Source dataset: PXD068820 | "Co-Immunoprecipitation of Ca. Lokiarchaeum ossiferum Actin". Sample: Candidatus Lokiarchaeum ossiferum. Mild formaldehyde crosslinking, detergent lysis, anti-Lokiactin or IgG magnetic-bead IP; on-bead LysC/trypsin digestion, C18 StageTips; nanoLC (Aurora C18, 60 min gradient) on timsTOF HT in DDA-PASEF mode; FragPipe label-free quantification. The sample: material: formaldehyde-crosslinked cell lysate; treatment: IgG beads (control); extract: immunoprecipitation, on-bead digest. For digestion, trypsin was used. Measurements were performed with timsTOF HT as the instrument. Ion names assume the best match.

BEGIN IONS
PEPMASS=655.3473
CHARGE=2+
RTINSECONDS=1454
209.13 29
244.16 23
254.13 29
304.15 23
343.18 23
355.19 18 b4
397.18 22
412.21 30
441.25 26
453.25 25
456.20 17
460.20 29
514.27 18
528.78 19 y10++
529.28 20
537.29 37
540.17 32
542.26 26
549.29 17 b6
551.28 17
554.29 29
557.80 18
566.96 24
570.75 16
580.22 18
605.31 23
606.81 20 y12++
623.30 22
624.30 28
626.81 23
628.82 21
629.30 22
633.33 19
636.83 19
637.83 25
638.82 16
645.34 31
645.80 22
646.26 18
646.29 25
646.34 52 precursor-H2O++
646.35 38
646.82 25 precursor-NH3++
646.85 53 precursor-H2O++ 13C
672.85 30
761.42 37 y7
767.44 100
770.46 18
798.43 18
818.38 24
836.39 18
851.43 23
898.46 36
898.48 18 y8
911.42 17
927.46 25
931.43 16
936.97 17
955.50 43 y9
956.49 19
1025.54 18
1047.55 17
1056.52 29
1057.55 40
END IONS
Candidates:
1) PGVTGHSVDTIAR | 0.70